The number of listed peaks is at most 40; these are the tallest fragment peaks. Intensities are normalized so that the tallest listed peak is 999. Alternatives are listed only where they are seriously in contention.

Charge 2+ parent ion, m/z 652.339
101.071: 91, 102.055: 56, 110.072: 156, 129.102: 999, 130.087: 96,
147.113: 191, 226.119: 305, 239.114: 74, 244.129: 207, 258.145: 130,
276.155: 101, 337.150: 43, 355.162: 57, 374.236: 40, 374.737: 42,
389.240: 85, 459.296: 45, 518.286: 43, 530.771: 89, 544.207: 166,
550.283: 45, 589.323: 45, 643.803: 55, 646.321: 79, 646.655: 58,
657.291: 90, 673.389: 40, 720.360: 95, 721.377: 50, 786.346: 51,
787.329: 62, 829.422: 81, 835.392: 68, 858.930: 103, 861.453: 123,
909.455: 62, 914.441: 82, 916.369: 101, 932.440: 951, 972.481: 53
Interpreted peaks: 147.113 -> y1, 459.296 -> y4, 673.389 -> y6, 861.453 -> y8, 129.102 -> y1-H2O, 130.087 -> y1-NH3, 258.145 -> y2-NH3, 972.481 -> y9-NH3, 550.283 -> y10-H2O 2+, 101.071 -> immonium Q
Rank 1: VSQQGMDVALQK
Conf.: 90%
Calculated mass: 1302.6602 Da
Organism: Mus musculus
Measured neutral mass: 1302.663 Da
Order not shown by the fragments: V1-Q4, G5-M6, D7-V8, A9-Q11

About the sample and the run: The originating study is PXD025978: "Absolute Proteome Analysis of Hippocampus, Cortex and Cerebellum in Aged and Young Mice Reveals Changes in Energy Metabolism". The sample was sourced from Mus musculus. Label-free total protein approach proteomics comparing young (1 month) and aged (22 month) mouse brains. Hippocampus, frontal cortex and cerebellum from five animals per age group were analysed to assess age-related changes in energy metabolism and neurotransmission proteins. The sample: strain: C57BL/10J; extract: SDS lysate, MED FASP LysC and trypsin digest. Proteolysis: trypsin. Instrument: Q Exactive HF (fragmentation by HCD).